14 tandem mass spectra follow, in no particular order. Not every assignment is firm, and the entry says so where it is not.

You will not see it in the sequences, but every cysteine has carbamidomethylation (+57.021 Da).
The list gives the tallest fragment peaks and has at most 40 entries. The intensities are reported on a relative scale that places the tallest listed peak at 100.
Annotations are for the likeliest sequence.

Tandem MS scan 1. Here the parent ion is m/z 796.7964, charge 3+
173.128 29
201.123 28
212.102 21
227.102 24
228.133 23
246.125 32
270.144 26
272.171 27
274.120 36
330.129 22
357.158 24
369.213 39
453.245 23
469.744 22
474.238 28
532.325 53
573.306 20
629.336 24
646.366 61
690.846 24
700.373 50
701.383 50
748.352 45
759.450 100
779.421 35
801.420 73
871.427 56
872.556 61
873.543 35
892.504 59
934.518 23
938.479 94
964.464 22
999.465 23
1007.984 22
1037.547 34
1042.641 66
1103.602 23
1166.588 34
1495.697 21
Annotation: none
Candidate: unassigned

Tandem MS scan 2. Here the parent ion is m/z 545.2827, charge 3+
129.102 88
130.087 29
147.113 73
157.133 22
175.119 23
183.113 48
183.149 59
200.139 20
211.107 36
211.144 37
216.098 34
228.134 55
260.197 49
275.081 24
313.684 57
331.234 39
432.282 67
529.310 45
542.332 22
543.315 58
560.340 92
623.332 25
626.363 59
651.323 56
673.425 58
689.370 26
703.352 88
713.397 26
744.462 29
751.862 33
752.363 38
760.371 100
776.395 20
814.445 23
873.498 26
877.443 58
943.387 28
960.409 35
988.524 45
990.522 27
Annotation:
- 147.113: y1
- 260.197: y2
- 331.234: y3
- 432.282: y4
- 560.340: y5
- 673.425: y6
- 744.462: y7
- 873.498: y8
- 988.524: y9
- 623.332: y11 2+
- 703.352: y12 2+
- 760.371: y13 2+
- 228.134: b2
- 960.409: b8
- 129.102: y1-H2O
- 130.087: y1-NH3
- 542.332: y5-H2O
- 543.315: y5-NH3
- 751.862: y13-NH3 2+
- 211.107: b2-NH3
- 943.387: b8-NH3
- 200.139: a2
- 275.081: int NC
- 752.363: y13-NH3 2+ iso1
Candidate: LNCEKDEAIQTALK with an M+1 precursor
Confidence: almost certain
Other candidates: none close
Calculated mass: 1631.8189 Da | Bonds covered: 12 of 13

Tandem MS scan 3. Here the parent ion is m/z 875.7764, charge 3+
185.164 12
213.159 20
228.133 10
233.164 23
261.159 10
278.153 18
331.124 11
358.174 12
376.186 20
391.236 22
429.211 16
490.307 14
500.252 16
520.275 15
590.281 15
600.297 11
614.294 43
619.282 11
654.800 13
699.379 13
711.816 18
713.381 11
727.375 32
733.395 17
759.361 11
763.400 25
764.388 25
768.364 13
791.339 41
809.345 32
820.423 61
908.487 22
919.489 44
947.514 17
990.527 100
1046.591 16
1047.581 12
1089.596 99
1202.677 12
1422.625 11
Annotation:
- 278.153: y2
- 391.236: y3
- 490.307: y4
- 733.395: y6
- 820.423: y7
- 919.489: y8
- 990.527: y9
- 1089.596: y10
- 1202.677: y11
- 908.487: y17 2+
- 809.345: b6
- 619.282: b10 2+
- 654.800: b11 2+
- 1422.625: b12
- 711.816: b12 2+
- 768.364: b13 2+
- 791.339: b6-H2O
- 759.361: b13-H2O 2+
- 185.164: int IV-CO
- 213.159: int IV
- 228.133: int NI
- 331.124: int SQD
- 358.174: int PPY
- 429.211: int PPYA
- 500.252: int PPYAA
- 520.275: int KYDL
- 614.294: int PPYAAN
Candidate: ECKYDLPPYAANIVAVSQDVLMK with an M+1 precursor
Confidence: almost certain
Other candidates: none close
Calculated mass: 2623.3026 Da | Bonds covered: 12 of 22

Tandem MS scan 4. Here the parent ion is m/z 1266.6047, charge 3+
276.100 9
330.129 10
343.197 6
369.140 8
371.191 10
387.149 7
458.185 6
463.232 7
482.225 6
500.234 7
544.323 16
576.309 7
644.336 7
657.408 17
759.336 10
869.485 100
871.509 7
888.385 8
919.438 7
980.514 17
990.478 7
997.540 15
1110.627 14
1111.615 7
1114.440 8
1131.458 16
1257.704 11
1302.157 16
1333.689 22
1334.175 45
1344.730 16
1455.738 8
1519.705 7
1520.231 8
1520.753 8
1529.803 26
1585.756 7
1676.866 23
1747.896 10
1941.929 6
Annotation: none
Candidate: not identified

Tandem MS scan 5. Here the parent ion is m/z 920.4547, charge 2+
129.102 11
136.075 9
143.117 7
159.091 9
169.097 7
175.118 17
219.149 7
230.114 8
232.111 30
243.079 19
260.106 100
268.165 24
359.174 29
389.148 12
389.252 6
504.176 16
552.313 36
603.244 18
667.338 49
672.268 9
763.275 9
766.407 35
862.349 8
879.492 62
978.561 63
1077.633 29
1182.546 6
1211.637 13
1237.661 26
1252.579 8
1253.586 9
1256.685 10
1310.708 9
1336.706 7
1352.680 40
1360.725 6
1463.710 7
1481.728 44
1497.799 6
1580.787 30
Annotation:
- 175.118: y1
- 389.252: y3
- 552.313: y4
- 667.338: y5
- 766.407: y6
- 879.492: y7
- 978.561: y8
- 1077.633: y9
- 1237.661: y10
- 1352.680: y11
- 1481.728: y12
- 1580.787: y13
- 260.106: b2
- 359.174: b3
- 603.244: b5
- 763.275: b6
- 862.349: b7
- 1463.710: y12-H2O
- 232.111: a2
- 389.148: int CVE
- 504.176: int CVED
- 136.075: immonium Y
Candidate: VCVEDCVVLVDYTIR
Confidence: almost certain
Other candidates: none close
Calculated mass: 1838.8907 Da | Bonds covered: 12 of 14

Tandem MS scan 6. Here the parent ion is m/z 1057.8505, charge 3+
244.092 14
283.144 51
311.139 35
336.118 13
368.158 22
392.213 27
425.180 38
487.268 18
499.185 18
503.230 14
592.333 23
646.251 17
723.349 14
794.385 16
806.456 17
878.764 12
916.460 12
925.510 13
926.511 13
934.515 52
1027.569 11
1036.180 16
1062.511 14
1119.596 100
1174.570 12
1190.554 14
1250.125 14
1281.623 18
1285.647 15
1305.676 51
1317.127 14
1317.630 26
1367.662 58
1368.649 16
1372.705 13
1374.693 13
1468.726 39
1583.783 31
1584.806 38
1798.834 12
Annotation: none
Candidate: no peptide assigned

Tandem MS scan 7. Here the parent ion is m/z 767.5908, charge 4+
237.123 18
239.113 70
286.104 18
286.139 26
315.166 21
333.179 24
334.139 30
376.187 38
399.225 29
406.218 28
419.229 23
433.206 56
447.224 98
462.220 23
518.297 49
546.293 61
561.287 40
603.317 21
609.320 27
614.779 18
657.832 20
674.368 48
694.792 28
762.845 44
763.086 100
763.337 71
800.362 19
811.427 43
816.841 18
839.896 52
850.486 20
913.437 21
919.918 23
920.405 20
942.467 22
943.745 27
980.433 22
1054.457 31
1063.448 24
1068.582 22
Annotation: none
Candidate: unknown

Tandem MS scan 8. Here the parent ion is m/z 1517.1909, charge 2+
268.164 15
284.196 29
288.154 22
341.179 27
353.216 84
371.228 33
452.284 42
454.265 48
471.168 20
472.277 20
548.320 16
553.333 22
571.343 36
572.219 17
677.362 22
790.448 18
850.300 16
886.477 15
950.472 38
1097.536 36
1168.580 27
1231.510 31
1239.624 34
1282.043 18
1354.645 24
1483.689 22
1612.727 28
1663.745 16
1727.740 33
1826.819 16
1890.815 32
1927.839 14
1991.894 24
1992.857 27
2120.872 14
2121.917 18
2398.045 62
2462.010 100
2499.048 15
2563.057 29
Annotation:
- 548.320: y4
- 677.362: y5
- 790.448: y6
- 950.472: y7
- 1097.536: y8
- 1168.580: y9
- 1239.624: y10
- 1354.645: y11
- 1483.689: y12
- 1612.727: y13
- 1727.740: y14
- 1890.815: y15
- 1991.894: y16
- 2120.872: y17
- 2462.010: y20
- 1231.510: y20 2+
- 2563.057: y21
- 1282.043: y21 2+
- 284.196: b3
- 371.228: b4
- 571.343: b6
- 886.477: y7-CH4SO
- 1663.745: y14-CH4SO
- 1826.819: y15-CH4SO
- 2398.045: y20-CH4SO
- 2499.048: y21-CH4SO
- 353.216: b4-H2O
- 452.284: b5-H2O
- 553.333: b6-H2O
- 288.154: int SVT
- 471.168: int PDEE
- 572.219: int PDEET
Candidate: ALVSVTPDEETYDEEDAAFCLEM(+15.99)LLR with an M+1 precursor
Confidence: almost certain
Other candidates: none close
Calculated mass: 3031.3678 Da | Bonds covered: 18 of 25

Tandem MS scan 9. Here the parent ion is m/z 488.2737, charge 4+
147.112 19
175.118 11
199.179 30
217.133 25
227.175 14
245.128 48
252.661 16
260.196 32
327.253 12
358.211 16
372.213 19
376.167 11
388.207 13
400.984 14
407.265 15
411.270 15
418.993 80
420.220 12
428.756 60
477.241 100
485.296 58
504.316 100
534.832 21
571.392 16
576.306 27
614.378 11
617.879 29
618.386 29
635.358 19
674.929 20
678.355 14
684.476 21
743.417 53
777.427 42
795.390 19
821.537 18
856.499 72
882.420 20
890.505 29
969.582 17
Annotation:
- 147.112: y1
- 260.196: y2
- 407.265: y3
- 504.316: y4
- 252.661: y4 2+
- 635.358: y5
- 795.390: y6
- 882.420: y7
- 388.207: b3
- 614.378: b5
- 743.417: b6
- 372.213: b6 2+
- 856.499: b7
- 428.756: b7 2+
- 969.582: b8
- 485.296: b8 2+
- 534.832: b9 2+
- 199.179: int IL-CO
- 217.133: int PF-CO
- 227.175: int IL
- 245.128: int PF
- 358.211: int PFI
- 376.167: int MPF
Candidate: LHHILEILVSCMPFIK
Confidence: almost certain
Other candidates: none close
Calculated mass: 1949.0631 Da | Bonds covered: 12 of 15

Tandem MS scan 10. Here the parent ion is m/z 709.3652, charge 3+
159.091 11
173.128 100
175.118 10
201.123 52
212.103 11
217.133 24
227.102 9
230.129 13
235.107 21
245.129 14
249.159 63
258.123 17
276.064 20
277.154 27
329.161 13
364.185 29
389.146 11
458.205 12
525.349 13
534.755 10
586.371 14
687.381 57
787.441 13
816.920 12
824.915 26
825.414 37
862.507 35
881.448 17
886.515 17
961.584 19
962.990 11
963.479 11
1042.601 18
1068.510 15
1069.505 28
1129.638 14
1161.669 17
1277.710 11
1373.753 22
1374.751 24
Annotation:
- 525.349: y4
- 787.441: y6
- 886.515: y7
- 1042.601: y9
- 1129.638: y10
- 1373.753: y12
- 687.381: y12 2+
- 824.915: y14 2+
- 881.448: y15 2+
- 962.990: y16 2+
- 201.123: b2
- 364.185: b3
- 173.128: a2
- 217.133: int PF-CO
- 235.107: int FS
- 245.129: int PF
- 249.159: int LY-CO
- 276.064: int CD
- 277.154: int LY
- 389.146: int ICD
- 825.414: y14 2+ iso1
- 963.479: y16 2+ iso1
- 1374.751: y12 iso1
Candidate: SLYICDPFSGVVFDHLKK with an M+1 precursor
Confidence: almost certain
Other candidates: none close
Calculated mass: 2124.0714 Da | Bonds covered: 9 of 17

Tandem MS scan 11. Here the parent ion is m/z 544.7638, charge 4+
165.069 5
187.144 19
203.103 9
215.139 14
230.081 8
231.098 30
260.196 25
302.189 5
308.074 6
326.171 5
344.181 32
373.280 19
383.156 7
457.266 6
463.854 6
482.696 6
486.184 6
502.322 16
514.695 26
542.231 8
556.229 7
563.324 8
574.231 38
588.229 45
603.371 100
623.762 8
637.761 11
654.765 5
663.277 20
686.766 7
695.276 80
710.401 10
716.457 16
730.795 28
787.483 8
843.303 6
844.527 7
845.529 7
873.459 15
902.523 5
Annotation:
- 260.196: y2
- 373.280: y3
- 187.144: y3 2+
- 502.322: y4
- 603.371: y5
- 302.189: y5 2+
- 716.457: y6
- 902.523: y8
- 308.074: b2
- 843.303: b6
- 486.184: b7 2+
- 514.695: b8 2+
- 588.229: b9 2+
- 637.761: b10 2+
- 695.276: b11 2+
- 463.854: b11 3+
- 730.795: b12 2+
- 686.766: b11-NH3 2+
- 203.103: int TE-CO
- 215.139: int IT
- 231.098: int TE
- 326.171: int ITE-H2O
- 344.181: int ITE
- 457.266: int ITEL
Candidate: M(+15.99)CNFHHQGFVDAITELLK
Confidence: almost certain
Other candidates: none close
Calculated mass: 2175.0241 Da | Bonds covered: 12 of 17

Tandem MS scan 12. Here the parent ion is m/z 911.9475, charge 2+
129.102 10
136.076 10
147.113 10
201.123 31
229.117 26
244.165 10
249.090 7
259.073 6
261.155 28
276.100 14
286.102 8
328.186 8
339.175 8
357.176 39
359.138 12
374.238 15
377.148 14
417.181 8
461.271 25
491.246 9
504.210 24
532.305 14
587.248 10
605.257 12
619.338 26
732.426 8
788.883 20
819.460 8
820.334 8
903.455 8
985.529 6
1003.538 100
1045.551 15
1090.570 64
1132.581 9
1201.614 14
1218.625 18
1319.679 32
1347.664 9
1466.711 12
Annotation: none
Candidate: no confident match

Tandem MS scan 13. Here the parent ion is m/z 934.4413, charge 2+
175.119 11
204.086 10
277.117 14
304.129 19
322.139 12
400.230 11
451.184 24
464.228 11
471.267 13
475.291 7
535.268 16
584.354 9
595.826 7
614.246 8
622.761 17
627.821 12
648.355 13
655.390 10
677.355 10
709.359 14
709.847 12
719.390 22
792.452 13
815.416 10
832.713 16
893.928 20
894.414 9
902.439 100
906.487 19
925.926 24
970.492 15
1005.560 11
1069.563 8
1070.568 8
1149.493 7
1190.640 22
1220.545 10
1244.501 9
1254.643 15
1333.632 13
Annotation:
- 175.119: y1
- 464.228: y4
- 535.268: y5
- 648.355: y6
- 719.390: y7
- 970.492: y9
- 1069.563: y10
- 1254.643: y12
- 627.821: y12 2+
- 709.359: y13 2+
- 322.139: b3
- 451.184: b4
- 614.246: b5
- 1149.493: b10
- 1220.545: b11
- 1333.632: b12
- 400.230: y4-CH4SO
- 471.267: y5-CH4SO
- 584.354: y6-CH4SO
- 655.390: y7-CH4SO
- 792.452: y8-CH4SO
- 906.487: y9-CH4SO
- 1005.560: y10-CH4SO
- 1190.640: y12-CH4SO
- 595.826: y12-CH4SO 2+
- 677.355: y13-CH4SO 2+
- 304.129: b3-H2O
- 902.439: precursor-CH4SO 2+
- 925.926: precursor-NH3 2+
- 277.117: int FE
- 1070.568: y10 iso1
Candidate: SSFEYGQVNHALAAAM(+15.99)R
Confidence: almost certain
Other candidates: none close
Calculated mass: 1866.8683 Da | Bonds covered: 10 of 16

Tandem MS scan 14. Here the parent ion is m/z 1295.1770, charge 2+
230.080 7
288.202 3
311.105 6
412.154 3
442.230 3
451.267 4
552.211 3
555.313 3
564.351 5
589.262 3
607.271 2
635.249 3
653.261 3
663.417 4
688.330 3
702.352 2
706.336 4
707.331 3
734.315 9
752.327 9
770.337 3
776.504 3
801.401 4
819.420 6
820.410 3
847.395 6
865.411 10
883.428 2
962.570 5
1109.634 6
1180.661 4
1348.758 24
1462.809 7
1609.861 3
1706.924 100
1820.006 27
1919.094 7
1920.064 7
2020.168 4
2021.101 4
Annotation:
- 288.202: y2
- 451.267: y3
- 564.351: y4
- 663.417: y5
- 776.504: y6
- 962.570: y8
- 1109.634: y9
- 1180.661: y10
- 1348.758: y12
- 1462.809: y13
- 1609.861: y14
- 1706.924: y15
- 1820.006: y16
- 1919.094: y17
- 311.105: b2
- 412.154: b3
- 770.337: b7
- 883.428: b8
- 552.211: b5-H2O
- 607.271: b6-CH4SO
- 653.261: b6-H2O
- 706.336: b7-CH4SO
- 752.327: b7-H2O
- 819.420: b8-CH4SO
- 865.411: b8-H2O
- 707.331: b7-CH4SO iso1
- 820.410: b8-CH4SO iso1
Candidate: YM(+15.99)TGTTVLPFNPAAFGEIVLYLR
Confidence: almost certain
Other candidates: none close
Calculated mass: 2588.3349 Da | Bonds covered: 16 of 22

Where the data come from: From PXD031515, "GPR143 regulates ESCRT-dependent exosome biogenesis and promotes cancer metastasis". Source species: Homo sapiens. Exosome lysates or anti-FLAG immunoprecipitates separated by SDS-PAGE, Coomassie-stained, gel slices in-gel trypsin digested; nano C18 reverse-phase 120 min gradient on Q Exactive Plus, top-15 HCD data-dependent acquisition.